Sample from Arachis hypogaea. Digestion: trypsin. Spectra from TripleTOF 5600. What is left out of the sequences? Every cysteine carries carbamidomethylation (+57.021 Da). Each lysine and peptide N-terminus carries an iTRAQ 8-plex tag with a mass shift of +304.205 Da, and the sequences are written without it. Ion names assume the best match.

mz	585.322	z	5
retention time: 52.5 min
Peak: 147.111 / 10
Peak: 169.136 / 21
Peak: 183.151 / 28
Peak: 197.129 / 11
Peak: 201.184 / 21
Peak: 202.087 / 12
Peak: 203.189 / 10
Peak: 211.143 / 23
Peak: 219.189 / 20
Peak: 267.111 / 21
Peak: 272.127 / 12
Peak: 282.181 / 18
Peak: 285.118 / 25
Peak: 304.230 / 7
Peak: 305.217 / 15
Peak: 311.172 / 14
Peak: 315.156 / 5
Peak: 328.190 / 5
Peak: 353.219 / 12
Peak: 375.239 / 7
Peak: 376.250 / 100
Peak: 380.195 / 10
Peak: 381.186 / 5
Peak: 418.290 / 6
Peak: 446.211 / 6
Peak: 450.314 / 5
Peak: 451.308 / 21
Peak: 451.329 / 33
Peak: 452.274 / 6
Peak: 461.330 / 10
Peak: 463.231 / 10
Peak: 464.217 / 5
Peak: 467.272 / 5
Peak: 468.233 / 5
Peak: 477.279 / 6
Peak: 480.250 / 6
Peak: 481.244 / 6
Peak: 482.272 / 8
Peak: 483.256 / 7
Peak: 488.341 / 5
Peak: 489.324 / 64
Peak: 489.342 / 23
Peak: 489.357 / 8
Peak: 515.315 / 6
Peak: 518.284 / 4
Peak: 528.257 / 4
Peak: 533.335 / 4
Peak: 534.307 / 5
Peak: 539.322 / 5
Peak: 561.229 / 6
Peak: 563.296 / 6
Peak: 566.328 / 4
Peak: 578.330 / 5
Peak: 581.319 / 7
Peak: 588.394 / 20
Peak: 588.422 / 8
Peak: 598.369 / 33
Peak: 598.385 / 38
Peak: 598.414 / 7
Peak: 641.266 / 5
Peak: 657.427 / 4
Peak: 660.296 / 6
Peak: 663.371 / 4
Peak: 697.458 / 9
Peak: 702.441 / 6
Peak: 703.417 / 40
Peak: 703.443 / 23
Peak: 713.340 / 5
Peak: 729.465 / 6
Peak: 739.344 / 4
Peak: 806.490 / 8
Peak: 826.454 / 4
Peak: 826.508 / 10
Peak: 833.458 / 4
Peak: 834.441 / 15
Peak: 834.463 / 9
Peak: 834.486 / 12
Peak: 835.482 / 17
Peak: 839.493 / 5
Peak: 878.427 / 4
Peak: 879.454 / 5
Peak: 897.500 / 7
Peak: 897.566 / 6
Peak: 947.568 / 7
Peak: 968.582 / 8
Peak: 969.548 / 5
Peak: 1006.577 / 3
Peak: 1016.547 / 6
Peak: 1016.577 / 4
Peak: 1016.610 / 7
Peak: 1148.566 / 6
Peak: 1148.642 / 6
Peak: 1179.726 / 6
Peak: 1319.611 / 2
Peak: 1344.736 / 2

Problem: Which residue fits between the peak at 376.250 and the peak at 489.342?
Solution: A gap of 113.092 fits leucine or isoleucine (L/I), residue mass 113.084.

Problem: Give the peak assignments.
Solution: 272.127 internal-AAE, 282.181 internal-PIA, 305.217 whole tag, 311.172 internal-NPV, 353.219 internal-PIAA, 376.250 b1, 446.211 internal-NMIS, 451.308 y1, 461.330 a2, 489.342 b2, 588.394 b3, 598.385 y2, 697.458 y3, 702.441 b4, 826.508 y4, 833.458 b5, 897.566 y5, 968.582 y6, 1016.577 b7-NH3

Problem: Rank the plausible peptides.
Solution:
1) ALVNMISNPVNSTVPIAAEVFK (99%)

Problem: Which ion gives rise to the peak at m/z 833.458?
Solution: The identity of the m/z 833.458 peak is b5: the first 5 residues (ALVNM), charge 1+.

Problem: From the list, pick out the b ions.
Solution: b1, b2, b3, b4 and b5.

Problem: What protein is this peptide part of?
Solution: Malate dehydrogenase (Ahy_B03g066347, A0A445A3S6), residues 144 to 165 (not unique: other genes encoding it, 1).

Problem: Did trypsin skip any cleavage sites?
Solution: It has none.